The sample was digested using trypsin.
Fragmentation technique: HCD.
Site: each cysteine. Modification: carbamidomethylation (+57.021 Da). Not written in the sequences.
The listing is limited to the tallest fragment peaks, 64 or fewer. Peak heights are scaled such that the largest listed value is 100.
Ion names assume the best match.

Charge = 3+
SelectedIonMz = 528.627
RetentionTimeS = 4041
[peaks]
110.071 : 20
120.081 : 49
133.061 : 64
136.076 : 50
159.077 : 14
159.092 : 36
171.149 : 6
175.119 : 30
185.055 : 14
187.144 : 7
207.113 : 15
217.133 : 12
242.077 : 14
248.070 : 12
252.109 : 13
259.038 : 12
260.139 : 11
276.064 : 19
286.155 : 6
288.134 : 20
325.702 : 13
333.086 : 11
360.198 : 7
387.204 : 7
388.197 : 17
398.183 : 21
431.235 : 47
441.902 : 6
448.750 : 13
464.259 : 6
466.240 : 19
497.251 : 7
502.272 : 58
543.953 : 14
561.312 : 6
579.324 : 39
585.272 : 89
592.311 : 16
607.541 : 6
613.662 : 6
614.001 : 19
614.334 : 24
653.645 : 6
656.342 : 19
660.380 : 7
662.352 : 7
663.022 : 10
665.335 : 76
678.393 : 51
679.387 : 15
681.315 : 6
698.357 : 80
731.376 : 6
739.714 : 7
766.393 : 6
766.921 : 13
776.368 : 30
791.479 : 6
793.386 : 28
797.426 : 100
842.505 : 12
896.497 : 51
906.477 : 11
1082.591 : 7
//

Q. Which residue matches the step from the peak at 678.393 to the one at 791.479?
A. The difference is 113.086, which corresponds to leucine or isoleucine (L/I), residue mass 113.084.

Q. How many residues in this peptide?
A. Residues: 14.

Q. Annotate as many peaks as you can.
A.
  110.07 H immonium
  136.08 Y immonium
  175.12 y1
  187.14 a2
  360.20 y3
  431.24 y4
  464.26 HNLV internal
  466.24 b4
  502.27 y5
  561.31 b5-H2O
  579.32 b5
  660.38 b6-H2O
  665.34 y6
  678.39 b6
  776.37 y7-NH3
  791.48 b7
  793.39 y7
  906.48 y8
  1082.59 b9

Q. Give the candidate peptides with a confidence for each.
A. TLHNLVIQYAAQGR (0.99)
Looks chimeric with: DCGATWVVLGHSER, 3+, precursor 529.59. Ions: b2 276.06, b3 333.09, y5 585.27, y6 698.36, y7 797.43, y8 896.50